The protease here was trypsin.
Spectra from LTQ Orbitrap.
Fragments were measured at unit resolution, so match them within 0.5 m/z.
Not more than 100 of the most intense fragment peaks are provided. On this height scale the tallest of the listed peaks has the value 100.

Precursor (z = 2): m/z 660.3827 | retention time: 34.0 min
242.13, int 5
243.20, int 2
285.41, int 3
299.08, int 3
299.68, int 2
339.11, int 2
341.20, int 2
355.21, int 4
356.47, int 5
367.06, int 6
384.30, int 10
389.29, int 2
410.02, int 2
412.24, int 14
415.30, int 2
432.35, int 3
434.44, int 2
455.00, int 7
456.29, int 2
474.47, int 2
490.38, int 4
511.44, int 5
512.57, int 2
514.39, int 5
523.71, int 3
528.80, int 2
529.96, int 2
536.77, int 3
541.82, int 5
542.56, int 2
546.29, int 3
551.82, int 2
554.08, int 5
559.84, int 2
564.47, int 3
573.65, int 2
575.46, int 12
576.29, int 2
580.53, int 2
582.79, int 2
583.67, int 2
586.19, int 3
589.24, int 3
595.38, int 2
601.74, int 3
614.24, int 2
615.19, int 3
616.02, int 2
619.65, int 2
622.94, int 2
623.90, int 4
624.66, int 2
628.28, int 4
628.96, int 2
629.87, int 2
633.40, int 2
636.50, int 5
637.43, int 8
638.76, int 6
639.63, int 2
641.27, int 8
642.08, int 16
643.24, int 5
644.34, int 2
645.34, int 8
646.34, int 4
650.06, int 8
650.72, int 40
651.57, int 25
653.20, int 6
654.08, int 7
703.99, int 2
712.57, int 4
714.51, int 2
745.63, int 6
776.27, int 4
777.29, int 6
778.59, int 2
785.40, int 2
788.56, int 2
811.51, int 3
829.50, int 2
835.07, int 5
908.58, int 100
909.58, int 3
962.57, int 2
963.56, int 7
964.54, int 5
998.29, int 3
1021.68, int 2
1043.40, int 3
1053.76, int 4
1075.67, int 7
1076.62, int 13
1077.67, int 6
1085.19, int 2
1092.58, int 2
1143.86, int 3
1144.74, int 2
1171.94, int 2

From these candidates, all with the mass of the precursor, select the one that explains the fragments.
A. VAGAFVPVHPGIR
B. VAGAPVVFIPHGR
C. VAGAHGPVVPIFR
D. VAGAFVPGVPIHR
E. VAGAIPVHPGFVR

VAGAIPVHPGFVR, listed as E. Matched b and y fragment ions: 7 for A, 6 for B, 8 for C, 7 for D and 14 for E.

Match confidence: 98%
Identified fragments:
908.58	y8
412.24	b5
575.46	y5
384.30	a5
1075.67	y10-NH3
745.63	b8
712.57	y6
909.58	y8 isotope
811.51	y7
576.29	y5 isotope
1021.68	y9